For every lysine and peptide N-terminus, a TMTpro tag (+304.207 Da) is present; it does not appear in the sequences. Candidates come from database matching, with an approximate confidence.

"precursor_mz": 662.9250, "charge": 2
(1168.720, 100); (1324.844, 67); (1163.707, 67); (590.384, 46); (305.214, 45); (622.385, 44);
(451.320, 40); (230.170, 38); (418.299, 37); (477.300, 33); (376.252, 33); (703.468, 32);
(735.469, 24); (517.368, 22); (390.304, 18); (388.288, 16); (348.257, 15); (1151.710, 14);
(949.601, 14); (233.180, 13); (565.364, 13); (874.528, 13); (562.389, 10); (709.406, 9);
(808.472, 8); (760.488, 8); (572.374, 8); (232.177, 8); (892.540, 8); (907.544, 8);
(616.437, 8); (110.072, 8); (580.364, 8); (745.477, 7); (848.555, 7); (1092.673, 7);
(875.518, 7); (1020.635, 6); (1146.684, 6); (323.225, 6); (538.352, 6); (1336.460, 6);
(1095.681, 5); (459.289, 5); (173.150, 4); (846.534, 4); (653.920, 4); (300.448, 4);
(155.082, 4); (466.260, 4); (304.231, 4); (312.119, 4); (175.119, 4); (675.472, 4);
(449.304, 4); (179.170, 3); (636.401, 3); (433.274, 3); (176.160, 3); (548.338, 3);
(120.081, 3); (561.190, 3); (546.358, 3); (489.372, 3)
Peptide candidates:
- ATLLGNK | near certain, 99%
Error: -1.3 ppm
Bond coverage: 6 of 6
Protein: FYVE and coiled-coil domain-containing protein 1 (FYCO1, Q9BQS8)
Protein positions: 61-67
Species: Homo sapiens
Neutral mass: 1323.835 Da
What each peak is: cleaved tag 305.214 | a1 348.257 | b1 376.252 | a2 449.304 | y1 451.320 | b2-18 459.289 | b2 477.300 | y2-17 548.338 | a3 562.389 | y2 565.364 | b3-18 572.374 | b3 590.384 | y3 622.385 | parent-18^2 653.920 | a4 675.472 | b4 703.468 | y4 735.469 | b5 760.488 | a6 846.534 | y5 848.555 | b6 874.528 | y6 949.601 | parent 1324.844

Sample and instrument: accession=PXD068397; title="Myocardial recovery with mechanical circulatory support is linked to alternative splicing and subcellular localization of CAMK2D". Species: Homo sapiens. The proteins were cleaved with trypsin. Acquired on Q Exactive HF-X. Multiply charged fragments may be listed at their singly charged m/z, since the data were charge-deconvoluted.